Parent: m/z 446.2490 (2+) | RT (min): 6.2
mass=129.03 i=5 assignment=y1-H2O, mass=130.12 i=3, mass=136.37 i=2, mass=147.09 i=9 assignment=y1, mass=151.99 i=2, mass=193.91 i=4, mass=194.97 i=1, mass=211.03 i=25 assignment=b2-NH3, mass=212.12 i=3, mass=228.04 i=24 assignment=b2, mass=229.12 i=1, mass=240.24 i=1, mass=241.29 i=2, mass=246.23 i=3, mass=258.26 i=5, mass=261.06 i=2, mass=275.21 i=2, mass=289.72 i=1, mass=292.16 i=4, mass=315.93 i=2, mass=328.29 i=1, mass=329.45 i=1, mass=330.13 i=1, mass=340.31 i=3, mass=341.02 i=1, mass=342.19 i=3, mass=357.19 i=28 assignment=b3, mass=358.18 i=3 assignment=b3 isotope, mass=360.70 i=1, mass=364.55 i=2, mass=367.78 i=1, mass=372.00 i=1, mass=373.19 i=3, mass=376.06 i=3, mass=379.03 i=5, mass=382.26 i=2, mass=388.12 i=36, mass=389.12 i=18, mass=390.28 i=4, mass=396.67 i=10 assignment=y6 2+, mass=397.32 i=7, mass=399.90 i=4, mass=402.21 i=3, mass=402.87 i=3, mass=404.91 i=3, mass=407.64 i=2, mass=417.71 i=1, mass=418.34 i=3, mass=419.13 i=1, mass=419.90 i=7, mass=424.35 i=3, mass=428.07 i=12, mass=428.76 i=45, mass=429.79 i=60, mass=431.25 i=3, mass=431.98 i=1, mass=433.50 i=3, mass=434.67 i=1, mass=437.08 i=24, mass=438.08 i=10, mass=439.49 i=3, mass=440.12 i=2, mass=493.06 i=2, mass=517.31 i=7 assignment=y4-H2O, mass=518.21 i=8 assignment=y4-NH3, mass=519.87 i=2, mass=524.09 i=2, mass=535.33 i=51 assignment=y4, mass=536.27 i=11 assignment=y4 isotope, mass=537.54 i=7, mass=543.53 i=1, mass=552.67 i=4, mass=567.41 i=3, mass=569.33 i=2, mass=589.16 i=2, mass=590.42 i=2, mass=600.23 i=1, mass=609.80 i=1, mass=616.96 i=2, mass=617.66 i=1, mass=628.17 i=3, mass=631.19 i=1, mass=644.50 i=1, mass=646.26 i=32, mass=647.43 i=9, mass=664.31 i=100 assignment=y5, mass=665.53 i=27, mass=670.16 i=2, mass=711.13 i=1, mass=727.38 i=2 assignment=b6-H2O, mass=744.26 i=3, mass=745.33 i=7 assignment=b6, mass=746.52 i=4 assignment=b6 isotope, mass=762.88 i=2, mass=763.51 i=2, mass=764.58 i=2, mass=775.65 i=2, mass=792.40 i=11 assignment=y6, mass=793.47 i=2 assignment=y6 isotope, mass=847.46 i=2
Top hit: VQEPYKK (very strong, 99%)
Chemical formula: C41H66N10O12
Calculated mass: 890.4862 Da
Matched intensity: 41%
Bonds covered: 4 of 6
Species: Eubacterium maltosivorans
Neutral mass: 890.483 Da

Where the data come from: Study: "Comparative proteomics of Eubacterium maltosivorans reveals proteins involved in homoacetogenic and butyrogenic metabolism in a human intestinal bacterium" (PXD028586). The sample was prepared from Eubacterium maltosivorans. Experimental condition: material: cells; time: late exponential phase. Digestion was done with trypsin. MS instrument: LTQ Orbitrap | fragmentation: CID. MS2 resolution: low (0.5 m/z tolerance).